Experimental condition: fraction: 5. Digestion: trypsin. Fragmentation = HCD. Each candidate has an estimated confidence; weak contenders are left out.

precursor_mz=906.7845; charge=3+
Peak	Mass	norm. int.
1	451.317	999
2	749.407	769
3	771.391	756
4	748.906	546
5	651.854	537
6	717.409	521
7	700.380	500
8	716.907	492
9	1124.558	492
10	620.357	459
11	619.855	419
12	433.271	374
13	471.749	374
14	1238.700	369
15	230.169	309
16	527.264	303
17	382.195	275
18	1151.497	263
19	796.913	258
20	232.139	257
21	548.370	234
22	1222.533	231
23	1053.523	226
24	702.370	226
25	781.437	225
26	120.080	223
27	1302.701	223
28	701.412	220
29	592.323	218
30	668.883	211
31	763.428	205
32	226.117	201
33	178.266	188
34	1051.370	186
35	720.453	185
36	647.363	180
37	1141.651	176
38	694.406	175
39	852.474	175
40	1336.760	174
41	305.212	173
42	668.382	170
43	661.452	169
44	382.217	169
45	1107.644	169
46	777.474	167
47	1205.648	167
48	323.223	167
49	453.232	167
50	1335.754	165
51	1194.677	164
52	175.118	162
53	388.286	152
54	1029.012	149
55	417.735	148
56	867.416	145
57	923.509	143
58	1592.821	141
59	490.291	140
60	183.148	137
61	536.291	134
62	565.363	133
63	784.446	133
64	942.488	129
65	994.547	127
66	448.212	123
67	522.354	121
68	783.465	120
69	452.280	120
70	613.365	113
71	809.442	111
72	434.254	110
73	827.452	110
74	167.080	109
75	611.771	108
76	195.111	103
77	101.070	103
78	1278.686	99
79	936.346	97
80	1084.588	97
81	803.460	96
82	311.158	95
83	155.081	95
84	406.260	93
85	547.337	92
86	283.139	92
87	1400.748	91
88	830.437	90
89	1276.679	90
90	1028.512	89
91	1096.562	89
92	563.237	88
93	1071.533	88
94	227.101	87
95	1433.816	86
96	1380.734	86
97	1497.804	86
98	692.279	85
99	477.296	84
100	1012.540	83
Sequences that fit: {"[+304.2071]-QGPDS[+79.9663]PGQAPPPPFLM[+15.9949]SYK[+304.2071]": "99%"}
Mods: a TMTpro tag on the N-terminus, phosphorylation on S5, oxidation on M16 and a TMTpro tag on K19; Explained intensity: 52%; Observed mass: 2717.332 Da; Residues whose order the peaks leave open: P3-D4, S5-Q8, P13-M16, S17-Y18
Interpreted peaks: 451.317: y1, 749.407: y10 2+ 13C, 771.391: b5-H3PO4, 748.906: y10 2+, 651.854: y8 2+, 717.409: y10-CH4SO 2+ 13C, 700.380: y9 2+, 716.907: y10-CH4SO 2+, 1124.558: b9-H3PO4, 620.357: y8-CH4SO 2+ 13C, 619.855: y8-CH4SO 2+, 433.271: b1, 1238.700: y8-CH4SO, 1151.497: b8, 1222.533: b9, 1053.523: b8-H3PO4, 702.370: b4, 120.080: imm F, 1302.701: y8, 701.412: y3, 668.883: y9-CH4SO 2+ 13C, 1141.651: y7-CH4SO, 1336.760: y9-CH4SO 13C, 305.212: tag ion, 668.382: y9-CH4SO 2+, 1205.648: y7, 1335.754: y9-CH4SO, 490.291: b2, 784.446: y4-CH4SO, 101.070: imm Q, 283.139: int PGQ, 830.437: y4-H2O